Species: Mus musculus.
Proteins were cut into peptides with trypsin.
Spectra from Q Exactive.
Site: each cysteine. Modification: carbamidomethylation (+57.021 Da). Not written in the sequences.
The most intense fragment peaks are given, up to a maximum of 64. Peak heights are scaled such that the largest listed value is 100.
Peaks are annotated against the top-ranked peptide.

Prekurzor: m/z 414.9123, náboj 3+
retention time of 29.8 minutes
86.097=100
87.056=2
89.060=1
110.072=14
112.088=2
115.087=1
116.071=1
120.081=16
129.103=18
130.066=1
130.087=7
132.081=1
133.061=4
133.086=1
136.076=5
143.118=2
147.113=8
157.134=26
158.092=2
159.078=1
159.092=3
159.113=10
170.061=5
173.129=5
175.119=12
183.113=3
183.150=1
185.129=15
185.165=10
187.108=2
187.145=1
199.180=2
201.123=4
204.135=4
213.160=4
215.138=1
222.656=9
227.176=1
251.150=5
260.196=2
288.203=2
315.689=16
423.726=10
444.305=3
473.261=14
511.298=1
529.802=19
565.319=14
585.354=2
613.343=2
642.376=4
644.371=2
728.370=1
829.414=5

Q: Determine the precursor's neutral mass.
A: The neutral mass is 1241.715 Da, from (m/z − 1.00728) × 3.

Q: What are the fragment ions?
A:
ion	m/z
y1	175.119
y2	288.203
y3	444.305
y3++	222.656
y5++	315.689
y7++	423.726
y8++	473.261
y9++	529.802
y10++	565.319
b2	185.129
y1-NH3	158.092
y5-NH3	613.343
y6-NH3	728.370
y7-NH3	829.414
a2	157.134
internal-VT-CO	173.129
internal-VT-H2O	183.113
internal-LV-CO	185.165
internal-VT	201.123
internal-LV	213.160
immonium L/I	86.097
immonium R-NH3	112.088

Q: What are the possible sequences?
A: LALVTDADRLR 0.99